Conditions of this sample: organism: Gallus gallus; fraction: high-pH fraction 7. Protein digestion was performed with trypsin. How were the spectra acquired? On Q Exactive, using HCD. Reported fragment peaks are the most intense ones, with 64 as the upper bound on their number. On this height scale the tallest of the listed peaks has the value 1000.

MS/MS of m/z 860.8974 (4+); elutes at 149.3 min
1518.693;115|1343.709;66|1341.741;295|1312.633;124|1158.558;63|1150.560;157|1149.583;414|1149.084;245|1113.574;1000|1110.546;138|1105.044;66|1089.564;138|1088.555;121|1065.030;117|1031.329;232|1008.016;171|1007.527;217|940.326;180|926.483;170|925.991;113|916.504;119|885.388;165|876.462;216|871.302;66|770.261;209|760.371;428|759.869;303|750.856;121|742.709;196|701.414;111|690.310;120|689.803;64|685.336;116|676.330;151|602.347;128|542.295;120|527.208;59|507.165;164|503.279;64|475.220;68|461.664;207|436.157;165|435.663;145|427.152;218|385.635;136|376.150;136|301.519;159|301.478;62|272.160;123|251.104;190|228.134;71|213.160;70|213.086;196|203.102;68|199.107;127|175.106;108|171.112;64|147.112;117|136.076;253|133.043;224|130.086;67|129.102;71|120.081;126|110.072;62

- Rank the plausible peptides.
  - YM(+15.99)NC(+57.02)GQTC(+57.02)IAPDYVLC(+57.02)HPSIQSQVVENIK (high, 99%)

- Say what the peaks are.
  110.072 is imm(H), 129.102 is y1-H2O, 130.086 is y1-NH3, 133.043 is imm(C(cam)), 136.076 is imm(Y), 147.112 is y1, 376.150 is internal PDY, 475.220 is internal PDYV, 503.279 is y4, 602.347 is y5, 701.414 is y6, 742.709 is y19^3, 770.261 is b6, 871.302 is b7, 876.462 is y15^2, 916.504 is y8, 925.991 is y16^2, 1007.527 is y17^2, 1031.329 is b8, 1065.030 is y18^2, 1105.044 is y19-NH3^2, 1113.574 is y19^2, 1149.084 is y20^2, 1149.583 is y20^2 iso1, 1341.741 is y12

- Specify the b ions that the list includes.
  b6, b7 and b8.

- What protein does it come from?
  Aldehyde dehydrogenase (ALDH3A2, A0A8V1AKL9, Gallus gallus), residues 237 to 265; it is shared, with other genes numbering 1.

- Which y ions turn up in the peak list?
  y1, y4, y5, y6, y8, y12, y15, y16, y17, y18, y19 and y20.